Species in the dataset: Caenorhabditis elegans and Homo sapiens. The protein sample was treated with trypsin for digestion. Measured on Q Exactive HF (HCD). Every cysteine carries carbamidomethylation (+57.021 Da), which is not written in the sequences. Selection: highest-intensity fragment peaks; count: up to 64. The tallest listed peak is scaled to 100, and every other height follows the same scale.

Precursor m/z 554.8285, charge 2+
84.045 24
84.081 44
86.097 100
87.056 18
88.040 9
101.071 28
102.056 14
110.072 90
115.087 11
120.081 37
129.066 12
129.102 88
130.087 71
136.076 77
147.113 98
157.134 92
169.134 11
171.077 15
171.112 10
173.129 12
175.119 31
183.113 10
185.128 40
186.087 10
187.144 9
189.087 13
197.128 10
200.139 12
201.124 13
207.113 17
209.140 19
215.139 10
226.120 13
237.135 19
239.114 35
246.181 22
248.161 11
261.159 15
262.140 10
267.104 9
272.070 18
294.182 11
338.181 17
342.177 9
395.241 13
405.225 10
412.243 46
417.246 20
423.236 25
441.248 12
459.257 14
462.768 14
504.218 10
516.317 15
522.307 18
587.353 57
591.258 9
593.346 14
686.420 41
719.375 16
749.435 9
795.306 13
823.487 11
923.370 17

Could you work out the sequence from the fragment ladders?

Given a precursor m/z of 554.8285 and a charge of 2+, the neutral mass equals 1107.642 Da.

With water plus a proton (19.018) as the starting point, the y ladder from the C-terminus reads:
y1 147.113: +128.095 = K
y2 246.181: +99.068 = V
y4 417.246: +171.065 = a gap, perhaps G + N
y5 516.317: +99.071 = V
y6 587.353: +71.036 = A
y7 686.420: +99.067 = V
y8 823.487: +137.067 = H
What remains between the final y ion and the whole peptide (MH+)? 285.16 = a gap, perhaps E + R, or V + W

b fragments, read from the N-terminus, starting with one proton (1.007):
b2 185.128: +184.121 = a gap, perhaps A + L/I
b4 423.236: +238.108 = a gap, perhaps H + T
b5 522.307: +99.071 = V
b6 593.346: +71.039 = A
b? 749.435: +156.089 = a gap, perhaps R, or G + V
MH+ minus water minus the last b ion: 341.20 = a gap that this step does not resolve

Given the precursor mass, the b ion at 185.128 and the y ion at 823.487 break bonds that are 101.04 apart: T
Given the precursor mass, the b ion at 749.435 and the y ion at 417.246 break bonds that are 57.02 apart: G
Given the precursor mass, the b ion at 749.435 and the y ion at 246.181 break bonds that are 114.04 apart: N

From these steps alone: {184.121}THVAVGNVK.

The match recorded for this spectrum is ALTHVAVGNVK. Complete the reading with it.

- AL: calculated 184.121, observed 184.121
The whole peptide comes to 1107.640 Da, against 1107.642 measured.

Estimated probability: 99%
Explained peaks:
86.097  imm L/I
147.113  y1
157.134  a2
110.072  imm H
129.102  y1-H2O
130.087  y1-NH3
587.353  y6
412.243  y8²⁺
84.081  imm K-NH3
686.420  y7
185.128  b2
239.114  TH internal
423.236  b4
246.181  y2
417.246  y4
237.135  HV internal
209.140  HV-CO internal
522.307  b5
87.056  imm N
338.181  THV internal
516.317  y5
462.768  y9²⁺
593.346  b6
395.241  a4
823.487  y8
294.182  y6²⁺
405.225  b4-H2O
171.112  VA internal
197.128  LT-H2O internal
215.139  LT internal
342.177  AVGN internal
187.144  LT-CO internal
749.435  b8